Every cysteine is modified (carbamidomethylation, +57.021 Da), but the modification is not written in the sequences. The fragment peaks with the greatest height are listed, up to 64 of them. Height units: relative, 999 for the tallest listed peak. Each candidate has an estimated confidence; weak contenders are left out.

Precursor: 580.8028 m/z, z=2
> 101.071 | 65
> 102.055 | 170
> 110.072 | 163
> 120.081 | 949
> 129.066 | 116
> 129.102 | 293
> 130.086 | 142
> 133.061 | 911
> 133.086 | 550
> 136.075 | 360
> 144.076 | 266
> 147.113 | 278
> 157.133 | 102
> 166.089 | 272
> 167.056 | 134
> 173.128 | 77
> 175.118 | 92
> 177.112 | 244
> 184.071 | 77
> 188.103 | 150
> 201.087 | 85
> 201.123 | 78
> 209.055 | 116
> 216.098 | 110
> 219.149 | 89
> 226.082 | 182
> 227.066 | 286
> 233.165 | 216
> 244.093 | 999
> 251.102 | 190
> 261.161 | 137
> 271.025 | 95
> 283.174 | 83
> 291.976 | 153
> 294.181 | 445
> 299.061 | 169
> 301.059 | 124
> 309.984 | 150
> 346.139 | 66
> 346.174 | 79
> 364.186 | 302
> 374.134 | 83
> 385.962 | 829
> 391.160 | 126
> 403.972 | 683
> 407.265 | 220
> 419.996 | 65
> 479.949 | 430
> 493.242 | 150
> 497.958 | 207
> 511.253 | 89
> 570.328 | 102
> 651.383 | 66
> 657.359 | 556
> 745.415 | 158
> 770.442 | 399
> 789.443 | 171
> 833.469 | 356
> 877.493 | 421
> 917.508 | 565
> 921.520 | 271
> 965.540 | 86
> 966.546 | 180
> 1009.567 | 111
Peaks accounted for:
147.11	y1 +K
294.18	y2 +F
407.27	y3 +L
570.33	y4 +Y
657.36	y5 +S
770.44	y6 +I
917.51	y7 +F
244.09	b2 +DQ
391.16	b3 +F
129.10	y1-H2O
130.09	y1-NH3
226.08	b2-H2O
227.07	b2-NH3
374.13	b3-NH3
216.10	a2
346.17	internal ISY-H2O
364.19	internal ISY
511.25	internal FISY
101.07	imm Q
120.08	imm F
136.08	imm Y
Proposed sequence: DQFISYLFK
Conf.: almost certain, 99%
PTMs: none
Molecular formula: C57H81N11O15
Backbone bonds with an ion: 7 of 8
From protein: Protein pelota homolog (pelo, Q7ZWC4)
Organism: Danio rerio
Neutral mass: 1159.591 Da

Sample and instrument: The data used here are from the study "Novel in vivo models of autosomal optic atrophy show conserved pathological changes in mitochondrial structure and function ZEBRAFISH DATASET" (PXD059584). In terms of species, the sample is from Danio rerio. Sample details: material: larval heads. The proteins had been digested by trypsin. Instrument used: Q Exactive. Processing: isotope clusters collapsed and converted to charge 1; other peaks left as measured.